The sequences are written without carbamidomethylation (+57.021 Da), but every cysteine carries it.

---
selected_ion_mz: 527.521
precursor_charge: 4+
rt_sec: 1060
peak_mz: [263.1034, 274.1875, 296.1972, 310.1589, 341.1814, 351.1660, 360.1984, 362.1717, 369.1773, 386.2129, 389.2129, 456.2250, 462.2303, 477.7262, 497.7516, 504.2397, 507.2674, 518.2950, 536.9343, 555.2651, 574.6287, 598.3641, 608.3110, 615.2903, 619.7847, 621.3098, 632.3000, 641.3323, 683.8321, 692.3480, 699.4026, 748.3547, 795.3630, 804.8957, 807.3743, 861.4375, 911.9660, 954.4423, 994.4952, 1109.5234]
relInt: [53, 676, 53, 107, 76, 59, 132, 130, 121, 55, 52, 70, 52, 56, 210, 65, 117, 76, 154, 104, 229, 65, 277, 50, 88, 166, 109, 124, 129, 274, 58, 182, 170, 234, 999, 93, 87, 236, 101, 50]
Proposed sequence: ANVTLLEKEN[Deamidated]AKYQDDVR [99%]
Modifications: deamidation on N10 | Explained intensity: 55% | Bonds covered: 15 of 17 | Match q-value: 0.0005 | Neutral mass: 2106.055 Da
Peak identities: 274.1875 -> y(2) | 608.3110 -> y(15)+++ | 804.8957 -> y(13)++ | 574.6287 -> y(14)+++ | 497.7516 -> y(8)++ | 748.3547 -> y(12)++ | 795.3630 -> y(6) | 536.9343 -> y(13)+++ | 683.8321 -> y(11)++ | 641.3323 -> y(16)+++ | 369.1773 -> b(4)-NH3 | 632.3000 -> y(5) | 555.2651 -> y(9)++ | 994.4952 -> y(8) | 861.4375 -> y(14)++ | 619.7847 -> y(10)++ | 911.9660 -> y(15)++ | 456.2250 -> y(11)+++ | 504.2397 -> y(4) | 389.2129 -> y(3) | 462.2303 -> y(7)++ | 1109.5234 -> y(9)

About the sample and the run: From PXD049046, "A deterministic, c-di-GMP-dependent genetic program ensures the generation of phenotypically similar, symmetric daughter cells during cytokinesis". The sample originates from Myxococcus xanthus. Sample conditions: material: cells; treatment: biotin 100 µM and cephalexin 35 µg/ml; time: 4 h; medium: 1% CTT liquid medium; extract: streptavidin enrichment of biotinylated proteins, on-bead tryptic digest. The protease here was trypsin. The spectra come from Orbitrap Exploris 480, and fragmentation was by HCD.